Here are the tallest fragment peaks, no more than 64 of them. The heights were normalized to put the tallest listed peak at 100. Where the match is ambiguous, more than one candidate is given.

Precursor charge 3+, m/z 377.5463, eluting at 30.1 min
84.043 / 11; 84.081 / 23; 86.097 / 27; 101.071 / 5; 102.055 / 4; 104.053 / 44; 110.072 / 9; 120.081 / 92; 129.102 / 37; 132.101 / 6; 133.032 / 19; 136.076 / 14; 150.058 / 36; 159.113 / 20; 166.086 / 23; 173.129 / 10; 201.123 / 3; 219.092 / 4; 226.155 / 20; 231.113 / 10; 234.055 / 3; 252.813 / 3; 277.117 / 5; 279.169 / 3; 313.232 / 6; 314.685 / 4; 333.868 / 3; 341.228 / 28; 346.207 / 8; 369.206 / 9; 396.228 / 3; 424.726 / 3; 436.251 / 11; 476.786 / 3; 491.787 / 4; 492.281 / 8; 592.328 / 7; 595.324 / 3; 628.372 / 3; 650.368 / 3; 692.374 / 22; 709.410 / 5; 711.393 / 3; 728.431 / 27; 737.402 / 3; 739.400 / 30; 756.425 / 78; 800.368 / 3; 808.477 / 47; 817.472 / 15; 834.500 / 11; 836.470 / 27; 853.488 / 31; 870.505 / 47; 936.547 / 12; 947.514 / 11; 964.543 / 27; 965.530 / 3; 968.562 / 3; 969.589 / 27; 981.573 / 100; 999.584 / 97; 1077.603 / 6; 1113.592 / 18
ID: FPRRAQPKM
ID confidence: 0.99
Mods: none; Chemical formula: C50H83N17O11S; Bonds covered: 5 of 8; Order taken from the database: P2-R4, P7-K8
Assigned peaks: 981.573 [b8+], 120.081 [immonium F], 756.425 [b6+], 104.053 [immonium M], 150.058 [y1+], 739.400 [b6-NH3+], 964.543 [b8-NH3+], 728.431 [a6+], 84.081 [immonium K-NH3], 492.281 [y8++], 101.071 [immonium Q], 314.685 [b5++], 279.169 [b4++], 628.372 [b5+]

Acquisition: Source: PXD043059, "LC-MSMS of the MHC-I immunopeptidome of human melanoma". Sampled organism(s): Homo sapiens. Experimental condition: extract: MHC class I immunoprecipitated peptides. Protease: none. Data were collected on orbitrap.